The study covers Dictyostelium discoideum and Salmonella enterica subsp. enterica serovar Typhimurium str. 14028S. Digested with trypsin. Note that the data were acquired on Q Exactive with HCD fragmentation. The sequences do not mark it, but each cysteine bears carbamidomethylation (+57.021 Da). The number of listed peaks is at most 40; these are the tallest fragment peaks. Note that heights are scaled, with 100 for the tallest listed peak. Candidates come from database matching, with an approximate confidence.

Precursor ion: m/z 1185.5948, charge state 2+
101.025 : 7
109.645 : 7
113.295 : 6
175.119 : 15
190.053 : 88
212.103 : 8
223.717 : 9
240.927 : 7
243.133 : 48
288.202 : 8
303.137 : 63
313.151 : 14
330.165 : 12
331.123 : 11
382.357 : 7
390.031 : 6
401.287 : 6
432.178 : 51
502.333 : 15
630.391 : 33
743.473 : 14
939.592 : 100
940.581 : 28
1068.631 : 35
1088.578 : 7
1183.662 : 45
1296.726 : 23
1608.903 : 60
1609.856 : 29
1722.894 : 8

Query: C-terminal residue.
Arginine, symbol R.

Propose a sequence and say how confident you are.
[+42.0106]-M[+15.9949]IESENPNTLDEPVIQTILR
P(correct): 99%

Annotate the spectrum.
175.119 is y1+; 190.053 is b1+; 212.103 is NP internal; 243.133 is IE internal; 288.202 is y2+; 303.137 is b2+; 313.151 is PNT internal; 330.165 is IES internal; 331.123 is SEN internal; 401.287 is y3+; 432.178 is b3+; 502.333 is y4+; 630.391 is y5+; 743.473 is y6+; 939.592 is y8+; 1068.631 is y9+; 1183.662 is y10+; 1608.903 is y14+